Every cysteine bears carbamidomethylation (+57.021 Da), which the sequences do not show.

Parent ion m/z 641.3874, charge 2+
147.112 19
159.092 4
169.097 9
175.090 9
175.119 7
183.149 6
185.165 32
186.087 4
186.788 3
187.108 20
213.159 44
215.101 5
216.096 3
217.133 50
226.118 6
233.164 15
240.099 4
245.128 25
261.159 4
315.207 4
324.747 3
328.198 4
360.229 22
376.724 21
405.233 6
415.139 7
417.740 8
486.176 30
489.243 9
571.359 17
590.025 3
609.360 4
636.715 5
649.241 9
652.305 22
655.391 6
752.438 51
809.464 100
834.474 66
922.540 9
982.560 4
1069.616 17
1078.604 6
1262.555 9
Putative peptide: LVFIGPPAQAIR
Certainty: 99%
Modifications: none
Elemental formula: C61H100N16O14
Precursor error: -0.2 ppm
Matched intensity: 49%
Cleavages seen: 6 of 11
Protein match: Methylcrotonoyl-CoA carboxylase subunit alpha, mitochondrial (mccc-1, O45430)
Residues: 117-128
Species: Caenorhabditis elegans
Observed mass: 1280.760 Da
Specificity: one end was not made by the enzyme
Assignments:
ion	m/z
int. PA	169.097
y_1	175.119
a_2	185.165
b_2	213.159
int. FI-CO	233.164
int. FI	261.159
y_6²⁺	328.198
b_3	360.229
y_7²⁺	376.724
y_8²⁺	405.233
y_6	655.391
y_7	752.438
y_8	809.464
y_9	922.540
y_10	1069.616

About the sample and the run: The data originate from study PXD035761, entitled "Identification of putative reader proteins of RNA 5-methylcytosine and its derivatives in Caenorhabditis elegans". The sample was sourced from Caenorhabditis elegans. Experimental condition: material: whole worm lysate, RNA bait pulldown; time: gravid adult; medium: NGM plates with E. coli HB101. Proteolysis: trypsin. Instrument: Q Exactive. Note that fragments of known charge are reported as if singly charged.